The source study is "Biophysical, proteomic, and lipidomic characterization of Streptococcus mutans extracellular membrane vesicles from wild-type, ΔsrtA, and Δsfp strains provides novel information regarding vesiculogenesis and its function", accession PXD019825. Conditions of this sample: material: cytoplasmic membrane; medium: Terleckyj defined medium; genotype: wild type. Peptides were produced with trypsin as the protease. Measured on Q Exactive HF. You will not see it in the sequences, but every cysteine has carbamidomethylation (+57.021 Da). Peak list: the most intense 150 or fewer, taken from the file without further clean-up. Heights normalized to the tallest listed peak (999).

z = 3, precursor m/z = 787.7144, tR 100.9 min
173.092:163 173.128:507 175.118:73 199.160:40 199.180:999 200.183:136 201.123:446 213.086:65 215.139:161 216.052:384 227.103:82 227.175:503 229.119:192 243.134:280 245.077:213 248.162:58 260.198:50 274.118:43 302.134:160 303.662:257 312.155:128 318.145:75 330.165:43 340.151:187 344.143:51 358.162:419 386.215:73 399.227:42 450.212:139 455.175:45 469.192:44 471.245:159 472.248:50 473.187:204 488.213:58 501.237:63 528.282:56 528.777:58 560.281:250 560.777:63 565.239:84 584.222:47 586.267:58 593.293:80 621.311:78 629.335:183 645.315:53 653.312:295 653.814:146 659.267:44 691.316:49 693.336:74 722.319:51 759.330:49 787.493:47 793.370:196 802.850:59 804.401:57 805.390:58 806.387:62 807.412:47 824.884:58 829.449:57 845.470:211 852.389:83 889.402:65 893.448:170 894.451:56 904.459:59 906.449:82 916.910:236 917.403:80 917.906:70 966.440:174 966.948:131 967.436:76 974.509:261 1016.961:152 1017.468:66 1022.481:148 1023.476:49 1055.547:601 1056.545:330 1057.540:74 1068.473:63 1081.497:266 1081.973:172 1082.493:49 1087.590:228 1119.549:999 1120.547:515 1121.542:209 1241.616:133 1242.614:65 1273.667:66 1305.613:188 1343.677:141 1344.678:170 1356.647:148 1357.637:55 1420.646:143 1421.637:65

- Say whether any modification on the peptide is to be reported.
  Yes, record oxidation on M17.

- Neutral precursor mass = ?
  With 1.00728 as the proton mass, (m/z − 1.00728) × 3 = 2360.121 Da.

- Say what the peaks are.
  175.118: y1 +R | 450.212: y3 +M(ox)Q | 565.239: y4 +D | 693.336: y5 +K | 893.448: y7 +SI | 1022.481: y8 +E | 1119.549: y9 +P | 560.281: y9^2 | 1305.613: y10 +W | 653.312: y10^2 | 1420.646: y11 +D | 824.884: y13^2 +DL | 889.402: y14^2 +E | 227.175: b2 +LL | 471.245: b4 +ED | 386.215: y3-CH4SO | 501.237: y4-CH4SO | 274.118: y4-H2O^2 | 629.335: y5-CH4SO | 829.449: y7-CH4SO | 1055.547: y9-CH4SO | 1356.647: y11-CH4SO | 199.180: a2 | 312.155: int. ESI-H2O | 330.165: int. ESI | 340.151: int. LED-H2O | 344.143: int. DLD | 358.162: int. LED | 473.187: int. DLED | 200.183: a2+i | 472.248: b4+i | 653.814: y10^2+i | 894.451: y7+i | 1023.476: y8+i | 1056.545: y9-CH4SO+i | 1057.540: y9-CH4SO+2i | 1120.547: y9+i | 1121.542: y9+2i

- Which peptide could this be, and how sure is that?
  {"LLEDLEDLDWPESIKDM(ox)QR": "99%"}

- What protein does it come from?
  Leucine--tRNA ligase (leuS, Q8DS85), residues 203 to 221.

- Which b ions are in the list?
  b2 and b4.

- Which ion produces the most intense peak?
  m/z 199.180 is assigned as a2, that is, the first 2 residues (LL), charge 1+, minus CO.

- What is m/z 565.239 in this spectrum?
  You are looking at y4 at m/z 565.239, which corresponds to the last 4 residues (DMQR), charge 1+.